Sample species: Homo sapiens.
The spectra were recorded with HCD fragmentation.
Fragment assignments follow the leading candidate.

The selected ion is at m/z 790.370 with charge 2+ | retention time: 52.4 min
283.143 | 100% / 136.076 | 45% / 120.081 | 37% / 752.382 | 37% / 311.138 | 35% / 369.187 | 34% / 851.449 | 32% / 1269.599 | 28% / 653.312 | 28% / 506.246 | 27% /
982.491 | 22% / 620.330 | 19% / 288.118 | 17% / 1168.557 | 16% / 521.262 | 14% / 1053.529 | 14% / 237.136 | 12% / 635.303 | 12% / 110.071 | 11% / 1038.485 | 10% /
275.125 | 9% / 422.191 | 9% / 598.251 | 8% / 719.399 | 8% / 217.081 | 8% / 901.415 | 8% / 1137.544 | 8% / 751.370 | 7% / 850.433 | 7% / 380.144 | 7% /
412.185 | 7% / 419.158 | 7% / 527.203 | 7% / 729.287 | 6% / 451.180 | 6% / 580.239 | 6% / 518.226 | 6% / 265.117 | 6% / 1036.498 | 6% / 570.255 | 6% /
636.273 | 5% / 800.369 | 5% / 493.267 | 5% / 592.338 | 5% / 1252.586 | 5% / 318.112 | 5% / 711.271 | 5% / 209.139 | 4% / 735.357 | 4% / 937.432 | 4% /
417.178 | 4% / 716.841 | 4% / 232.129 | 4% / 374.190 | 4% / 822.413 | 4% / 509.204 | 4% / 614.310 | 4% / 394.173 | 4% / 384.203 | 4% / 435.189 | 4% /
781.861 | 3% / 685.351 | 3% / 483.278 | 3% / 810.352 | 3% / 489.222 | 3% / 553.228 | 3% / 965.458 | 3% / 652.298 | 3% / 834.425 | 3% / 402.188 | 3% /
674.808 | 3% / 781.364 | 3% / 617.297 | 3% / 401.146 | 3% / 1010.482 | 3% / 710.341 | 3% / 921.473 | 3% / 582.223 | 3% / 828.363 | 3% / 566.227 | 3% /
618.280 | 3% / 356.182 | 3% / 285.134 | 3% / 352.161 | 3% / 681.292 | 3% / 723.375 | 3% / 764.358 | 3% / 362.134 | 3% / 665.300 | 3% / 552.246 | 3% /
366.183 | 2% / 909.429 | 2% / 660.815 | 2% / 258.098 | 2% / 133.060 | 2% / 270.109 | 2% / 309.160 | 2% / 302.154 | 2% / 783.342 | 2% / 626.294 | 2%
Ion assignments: 283.14 a2, 136.08 imm(Y), 120.08 imm(F), 752.38 y6, 311.14 b2, 369.19 y3, 851.45 y7, 1269.60 y11, 653.31 y5, 506.25 y4, 982.49 y8, 288.12 internal TDA, 1168.56 y10, 521.26 internal VFHH, 1053.53 y9, 237.14 internal HV, 635.30 y11++, 110.07 imm(H), 275.13 internal HH, 422.19 internal FHH, 598.25 b5, 217.08 internal TD, 380.14 internal YTD, 412.19 b3, 419.16 internal TDAM, 729.29 b6, 451.18 internal YTDA, 580.24 b5-H2O, 265.12 internal YT, 1036.50 y9-NH3, 570.26 a5, 800.37 a7, 1252.59 y11-NH3, 318.11 internal DAM, 711.27 b6-H2O, 209.14 internal HV-CO, 735.36 y6-NH3, 417.18 internal DAMV, 716.84 y12++, 232.13 y2, 374.19 internal HHV, 509.20 b4-H2O, 394.17 b3-H2O, 384.20 internal VFH, 781.86 prec-NH3++, 810.35 b7-H2O, 489.22 y4-NH3, 965.46 y8-NH3, 834.43 y7-NH3, 674.81 b11++, 781.36 prec-H2O++, 828.36 b7, 285.13 internal FH, 352.16 y3-NH3, 362.13 internal YTD-H2O, 133.06 y1, 270.11 internal TDA-H2O, 302.15 internal AMV, 626.29 y11-H2O++
Leading candidate: FYTDAMVVFHHVN - 99%
Calculated mass: 1578.7289 Da | Share of listed intensity explained: 80% | Protein match: Beta,beta-carotene 15,15'-dioxygenase (BCO1, Q9HAY6) | Residues: 299-311 | Observed mass: 1578.725 Da | Order not shown by the fragments: none